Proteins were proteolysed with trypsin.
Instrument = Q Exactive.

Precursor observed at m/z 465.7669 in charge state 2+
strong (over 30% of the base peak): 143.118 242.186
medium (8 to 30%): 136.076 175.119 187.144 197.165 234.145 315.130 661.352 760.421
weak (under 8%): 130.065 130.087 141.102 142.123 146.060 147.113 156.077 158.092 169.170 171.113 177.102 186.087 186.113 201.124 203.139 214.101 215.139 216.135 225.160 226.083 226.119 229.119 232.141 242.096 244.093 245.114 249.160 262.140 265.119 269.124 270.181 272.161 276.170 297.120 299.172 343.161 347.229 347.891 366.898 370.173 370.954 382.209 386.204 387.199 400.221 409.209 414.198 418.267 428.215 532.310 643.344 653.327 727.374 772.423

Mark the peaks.
y1 147.113; y2 234.145; y3 347.229; y4 418.267; y5 532.310; y6 661.352; y7 760.421; b1 171.113; b2 270.181; y1-17 130.087; y2-18 216.135; y4-17(2+) 201.124; y6-18 643.344; a1 143.118; a2 242.186; int NA-28 158.092; int NA 186.087; int EN-18 226.083; int VE 229.119; int EN 244.093; int ALS 272.161; int ENA-18 297.120; int NAL 299.172; int ENA 315.130; int VEN 343.161; int NALS 386.204; int VENA 414.198; int ENAL 428.215

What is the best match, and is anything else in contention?
(cam)-LVENALSK, 90%